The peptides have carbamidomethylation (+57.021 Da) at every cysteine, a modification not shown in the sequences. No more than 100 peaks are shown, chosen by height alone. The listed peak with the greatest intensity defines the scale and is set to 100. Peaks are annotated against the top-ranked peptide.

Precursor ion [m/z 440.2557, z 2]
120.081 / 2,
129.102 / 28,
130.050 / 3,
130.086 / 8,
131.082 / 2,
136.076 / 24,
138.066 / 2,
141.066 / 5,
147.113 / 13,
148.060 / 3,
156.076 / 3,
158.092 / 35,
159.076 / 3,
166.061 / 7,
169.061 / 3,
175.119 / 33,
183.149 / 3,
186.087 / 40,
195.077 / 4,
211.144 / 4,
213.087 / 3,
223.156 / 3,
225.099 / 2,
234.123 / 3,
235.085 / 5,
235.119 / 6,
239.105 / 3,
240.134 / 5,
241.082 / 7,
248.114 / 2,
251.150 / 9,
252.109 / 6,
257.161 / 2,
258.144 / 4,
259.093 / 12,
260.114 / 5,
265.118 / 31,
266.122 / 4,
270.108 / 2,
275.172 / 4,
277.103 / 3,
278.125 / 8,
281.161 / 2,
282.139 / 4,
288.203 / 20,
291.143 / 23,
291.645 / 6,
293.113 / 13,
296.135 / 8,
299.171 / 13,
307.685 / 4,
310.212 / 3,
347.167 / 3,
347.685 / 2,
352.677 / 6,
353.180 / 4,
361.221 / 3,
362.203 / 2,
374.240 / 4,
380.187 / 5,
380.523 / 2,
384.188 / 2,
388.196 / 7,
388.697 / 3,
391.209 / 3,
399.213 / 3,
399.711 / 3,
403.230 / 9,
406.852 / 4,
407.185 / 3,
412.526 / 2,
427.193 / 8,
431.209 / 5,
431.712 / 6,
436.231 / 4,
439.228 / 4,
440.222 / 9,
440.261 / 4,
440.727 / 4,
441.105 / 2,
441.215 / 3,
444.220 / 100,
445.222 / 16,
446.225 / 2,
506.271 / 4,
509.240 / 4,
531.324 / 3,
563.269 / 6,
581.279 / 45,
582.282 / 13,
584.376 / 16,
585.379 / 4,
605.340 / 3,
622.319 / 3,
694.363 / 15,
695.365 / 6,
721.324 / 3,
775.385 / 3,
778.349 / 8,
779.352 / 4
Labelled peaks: y1-H2O at 129.10, y5 at 584.38, y1 at 147.11, y1-NH3 at 130.09, b3-H2O at 278.13, b3 at 296.14, b2-H2O at 141.07, b5 at 506.27, y2-NH3 at 258.14, y3 at 374.24, y5 13C at 585.38, y2 at 275.17, y6 2+ at 361.22, b2 at 159.08, b6 at 605.34, y2-H2O at 257.16, a2 at 131.08
Possible peptides: {"ASHPIVQK": 0.90}
Modifications: none; Error: -0.6 ppm; Share of listed intensity explained: 15%; Protein's organism: Homo sapiens

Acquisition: The sample under study is from Homo sapiens. Digested with trypsin. Run on Q Exactive HF, fragmented with HCD.